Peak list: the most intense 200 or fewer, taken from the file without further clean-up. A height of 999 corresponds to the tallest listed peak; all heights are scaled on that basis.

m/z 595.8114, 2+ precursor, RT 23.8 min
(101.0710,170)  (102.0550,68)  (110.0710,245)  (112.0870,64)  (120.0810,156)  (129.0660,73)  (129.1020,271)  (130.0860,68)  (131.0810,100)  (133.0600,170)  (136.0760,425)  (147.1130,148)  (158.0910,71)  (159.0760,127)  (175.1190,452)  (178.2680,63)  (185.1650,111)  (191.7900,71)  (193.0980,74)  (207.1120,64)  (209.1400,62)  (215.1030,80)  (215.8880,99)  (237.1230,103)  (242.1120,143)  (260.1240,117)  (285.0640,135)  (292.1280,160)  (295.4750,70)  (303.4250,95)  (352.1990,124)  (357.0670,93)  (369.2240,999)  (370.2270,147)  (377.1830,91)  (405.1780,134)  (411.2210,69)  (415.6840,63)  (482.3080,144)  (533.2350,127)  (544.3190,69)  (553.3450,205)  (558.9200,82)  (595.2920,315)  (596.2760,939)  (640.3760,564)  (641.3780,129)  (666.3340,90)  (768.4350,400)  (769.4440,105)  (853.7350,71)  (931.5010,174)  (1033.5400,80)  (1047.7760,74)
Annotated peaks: y3 = 369.2240, y6 = 640.3760, y1 = 175.1190, imm(Y) = 136.0760, y7 = 768.4350, y5 = 553.3450, y8 = 931.5010, imm(Q) = 101.0710, int YQ = 292.1280, y3 13C = 370.2270, y4 = 482.3080, b3-H2O = 242.1120, b4-H2O = 405.1780, y6 13C = 641.3780, b2 = 159.0760, b5-H2O = 533.2350, y3-NH3 = 352.1990, b3 = 260.1240, y7 13C = 769.4440, a2 = 131.0810, y1-NH3 = 158.0910, imm(R-NH3) = 112.0870
Top hit: SATYQSAIPPR
Conf.: secure
Chemical formula: C52H83N15O17
Precursor error: -0.7 ppm
Share of listed intensity explained: 54%
From protein: Immunogenic protein MPT64 (mpt64, P9WIN9)
Protein's organism: Mycobacterium tuberculosis
Neutral mass: 1189.608 Da
Specificity: one end was not made by the enzyme

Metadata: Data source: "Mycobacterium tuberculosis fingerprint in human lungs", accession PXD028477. The study's record names Homo sapiens and Mycobacterium tuberculosis H37Rv. Sample details: material: exhaled breath condensate; extract: total protein, trypsin digest. Proteins were subjected to digestion with trypsin. The data come from Q Exactive HF-X.